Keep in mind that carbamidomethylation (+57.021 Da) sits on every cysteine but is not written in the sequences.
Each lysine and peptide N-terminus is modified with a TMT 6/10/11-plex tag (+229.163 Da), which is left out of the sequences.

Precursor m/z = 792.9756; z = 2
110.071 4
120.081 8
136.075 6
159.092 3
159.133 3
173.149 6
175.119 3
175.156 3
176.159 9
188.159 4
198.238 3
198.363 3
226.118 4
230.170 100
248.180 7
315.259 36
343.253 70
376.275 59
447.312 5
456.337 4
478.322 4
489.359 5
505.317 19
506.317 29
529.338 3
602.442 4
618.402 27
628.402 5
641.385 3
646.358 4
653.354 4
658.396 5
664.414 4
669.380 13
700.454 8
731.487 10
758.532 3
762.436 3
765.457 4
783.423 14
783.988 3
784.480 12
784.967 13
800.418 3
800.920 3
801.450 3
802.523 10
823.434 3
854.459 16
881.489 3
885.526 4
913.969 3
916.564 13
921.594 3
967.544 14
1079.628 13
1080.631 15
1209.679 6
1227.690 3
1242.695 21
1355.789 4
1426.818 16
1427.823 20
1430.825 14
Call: IYYNAILEK, 99%
PTMs: only the fixed ones
Calculated monoisotopic mass: 1583.9329 Da
Share of listed intensity explained: 68%
Bond coverage: 8 of 8
Protein match: phosphoglycolate phosphatase (DQK91_12025, A0A6P1ZIB3)
Observed mass: 1583.937 Da
Residues whose order the peaks leave open: none
Fragment ions: 376.28 = y1+ +K, 505.32 = y2+ +E, 618.40 = y3+ +L, 731.49 = y4+ +I, 802.52 = y5+ +A, 916.56 = y6+ +N, 1079.63 = y7+ +Y, 1242.70 = y8+ +Y, 343.25 = b1+ +I, 506.32 = b2+ +Y, 669.38 = b3+ +Y, 783.42 = b4+ +N, 854.46 = b5+ +A, 967.54 = b6+ +I, 1080.63 = b7+ +L, 1209.68 = b8+ +E, 315.26 = a1+, 478.32 = a2+, 641.39 = a3+, 136.08 = imm. Y, 230.17 = tag ion

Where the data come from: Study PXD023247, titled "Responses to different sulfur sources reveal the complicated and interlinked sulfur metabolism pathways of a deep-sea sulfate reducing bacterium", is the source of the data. Taxonomy: Oceanidesulfovibrio marinus. Recorded for this sample: run type: fraction series; strain: CS1; material: cells. The protease used was trypsin. Peptides were fragmented with HCD and the spectra were recorded on Q Exactive Plus.